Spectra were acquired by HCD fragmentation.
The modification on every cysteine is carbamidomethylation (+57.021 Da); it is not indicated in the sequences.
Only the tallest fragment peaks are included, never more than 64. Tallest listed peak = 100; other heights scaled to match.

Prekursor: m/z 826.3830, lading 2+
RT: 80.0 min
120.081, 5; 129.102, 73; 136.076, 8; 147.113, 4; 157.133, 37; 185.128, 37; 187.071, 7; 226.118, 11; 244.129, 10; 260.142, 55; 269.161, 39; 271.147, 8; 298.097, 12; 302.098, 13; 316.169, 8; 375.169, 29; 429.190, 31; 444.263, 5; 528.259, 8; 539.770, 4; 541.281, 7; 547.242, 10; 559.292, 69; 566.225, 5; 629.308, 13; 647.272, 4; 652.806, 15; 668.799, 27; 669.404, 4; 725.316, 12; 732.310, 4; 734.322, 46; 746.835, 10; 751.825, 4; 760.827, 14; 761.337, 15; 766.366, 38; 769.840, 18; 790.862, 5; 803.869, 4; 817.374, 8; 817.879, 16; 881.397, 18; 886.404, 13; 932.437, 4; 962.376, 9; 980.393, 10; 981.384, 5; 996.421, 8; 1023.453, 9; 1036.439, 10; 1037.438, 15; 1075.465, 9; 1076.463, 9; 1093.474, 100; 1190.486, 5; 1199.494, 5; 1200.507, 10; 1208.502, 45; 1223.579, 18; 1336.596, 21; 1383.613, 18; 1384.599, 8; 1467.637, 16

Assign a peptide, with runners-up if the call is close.
AIMKDPDDHTVCHL
Probability correct: 99%

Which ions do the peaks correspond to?
y9 at 1093.474 | b5 at 559.292 | int MK at 260.142 | y12^2 at 734.322 | y10 at 1208.502 | y2 at 269.161 | y6 at 766.366 | a2 at 157.133 | b2 at 185.128 | y3 at 429.190 | int MKD at 375.169 | y11^2 at 668.799 | y11 at 1336.596 | b12 at 1383.613 | y7 at 881.397 | b11 at 1223.579 | precursor-NH3^2 at 817.879 | y12 at 1467.637 | b13^2 at 760.827 | b8 at 886.404 | y5 at 629.308 | int CH at 298.097 | y12-H2O^2 at 725.316 | y9^2 at 547.242 | int KD at 244.129 | b9 at 1023.453 | y9-H2O M+1 at 1076.463 | y9-H2O at 1075.465 | y4 at 528.259 | precursor-H2O^2 at 817.374 | b3 at 316.169 | y8 at 996.421 | b5-H2O at 541.281 | b4 at 444.263 | y13^2 at 790.862 | int PDDHT at 566.225 | y10-H2O at 1190.486 | b13-H2O^2 at 751.825